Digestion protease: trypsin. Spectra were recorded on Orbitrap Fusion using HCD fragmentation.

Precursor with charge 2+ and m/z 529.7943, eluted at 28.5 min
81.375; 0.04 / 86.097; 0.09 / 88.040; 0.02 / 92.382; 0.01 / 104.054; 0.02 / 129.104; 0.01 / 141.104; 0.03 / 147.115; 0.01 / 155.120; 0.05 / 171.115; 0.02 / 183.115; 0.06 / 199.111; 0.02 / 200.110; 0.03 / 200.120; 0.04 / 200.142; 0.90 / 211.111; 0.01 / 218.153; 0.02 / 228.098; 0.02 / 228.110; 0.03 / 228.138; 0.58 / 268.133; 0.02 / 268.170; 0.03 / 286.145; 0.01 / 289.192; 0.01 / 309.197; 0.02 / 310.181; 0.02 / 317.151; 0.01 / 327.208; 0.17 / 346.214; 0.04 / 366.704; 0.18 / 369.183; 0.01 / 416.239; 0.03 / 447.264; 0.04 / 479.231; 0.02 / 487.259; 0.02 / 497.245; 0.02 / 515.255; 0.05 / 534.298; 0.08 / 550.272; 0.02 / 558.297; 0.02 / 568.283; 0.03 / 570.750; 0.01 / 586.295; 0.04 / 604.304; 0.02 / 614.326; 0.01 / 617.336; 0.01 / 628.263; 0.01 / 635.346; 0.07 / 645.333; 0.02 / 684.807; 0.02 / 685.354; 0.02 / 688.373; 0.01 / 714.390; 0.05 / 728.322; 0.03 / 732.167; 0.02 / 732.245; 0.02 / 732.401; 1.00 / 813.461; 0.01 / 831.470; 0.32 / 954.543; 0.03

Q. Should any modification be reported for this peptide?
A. Modifications to report: none.

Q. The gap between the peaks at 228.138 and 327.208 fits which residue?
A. Subtraction gives 99.070, which matches the residue mass of valine (V) (99.068).

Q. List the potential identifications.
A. NIVPTSTGAAK
Est. probability: 99%
Runners-up: none found

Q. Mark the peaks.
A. 147.115 [y1], 218.153 [y2], 289.192 [y3], 346.214 [y4], 447.264 [y5], 534.298 [y6], 635.346 [y7], 732.401 [y8], 366.704 [y8++], 831.470 [y9], 416.239 [y9++], 228.138 [b2], 327.208 [b3], 129.104 [y1-H2O], 617.336 [y7-H2O], 714.390 [y8-H2O], 813.461 [y9-H2O], 211.111 [b2-NH3], 309.197 [b3-H2O], 310.181 [b3-NH3], 200.142 [a2], 171.115 [int PT-CO], 199.111 [int PT], 268.133 [int PTS-H2O], 286.145 [int PTS], 317.151 [int STGA], 515.255 [int PTSTGA], 86.097 [imm. L/I]